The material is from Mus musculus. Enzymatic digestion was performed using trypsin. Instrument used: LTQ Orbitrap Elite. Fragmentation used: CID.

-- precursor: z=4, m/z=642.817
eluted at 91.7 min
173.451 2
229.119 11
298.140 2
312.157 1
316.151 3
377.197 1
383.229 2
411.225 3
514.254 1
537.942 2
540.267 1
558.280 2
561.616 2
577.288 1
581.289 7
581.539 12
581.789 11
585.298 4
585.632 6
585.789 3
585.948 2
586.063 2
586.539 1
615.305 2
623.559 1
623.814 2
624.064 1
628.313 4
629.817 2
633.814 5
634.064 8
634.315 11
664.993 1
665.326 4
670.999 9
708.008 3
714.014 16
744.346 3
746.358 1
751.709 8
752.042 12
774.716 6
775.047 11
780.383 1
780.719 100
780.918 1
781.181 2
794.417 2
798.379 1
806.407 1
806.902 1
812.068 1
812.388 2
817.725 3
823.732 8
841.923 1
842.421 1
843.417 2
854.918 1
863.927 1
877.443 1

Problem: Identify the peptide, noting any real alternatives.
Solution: VESLEQEAANERQQLVETHMAR [almost certain, 99%]

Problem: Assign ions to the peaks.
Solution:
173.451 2 [unknown]
229.119 11 [b(2)]
298.140 2 [b(3)-18]
312.157 1 [unknown]
316.151 3 [b(3)]
377.197 1 [y(3)]
383.229 2 [unknown]
411.225 3 [b(4)-18]
514.254 1 [y(4)]
537.942 2 [y(13)^3+]
540.267 1 [b(5)-18]
558.280 2 [b(5)]
561.616 2 [y(14)^3+]
577.288 1 [unknown]
581.289 7 [unknown]
581.539 12 [unknown]
581.789 11 [unknown]
585.298 4 [y(15)^3+]
585.632 6 [y(15)^3+ M+1]
585.789 3 [y(20)^4+]
585.948 2 [unknown]
586.063 2 [unknown]
586.539 1 [unknown]
615.305 2 [y(5)]
623.559 1 [unknown]
623.814 2 [unknown]
624.064 1 [unknown]
628.313 4 [y(16)^3+]
629.817 2 [unknown]
633.814 5 [unknown]
634.064 8 [unknown]
634.315 11 [unknown]
664.993 1 [unknown]
665.326 4 [unknown]
670.999 9 [y(17)^3+]
708.008 3 [unknown]
714.014 16 [y(18)^3+]
744.346 3 [y(6)]
746.358 1 [unknown]
751.709 8 [y(19)^3+]
752.042 12 [y(19)^3+ M+1]
774.716 6 [unknown]
775.047 11 [unknown]
780.383 1 [unknown]
780.719 100 [y(20)^3+]
780.918 1 [unknown]
781.181 2 [unknown]
794.417 2 [unknown]
798.379 1 [unknown]
806.407 1 [y(13)^2+]
806.902 1 [y(13)^2+ M+1]
812.068 1 [unknown]
812.388 2 [unknown]
817.725 3 [unknown]
823.732 8 [y(21)^3+]
841.923 1 [y(14)^2+]
842.421 1 [y(14)^2+ M+1]
843.417 2 [y(7)]
854.918 1 [b(15)-17^2+]
863.927 1 [unknown]
877.443 1 [y(15)^2+]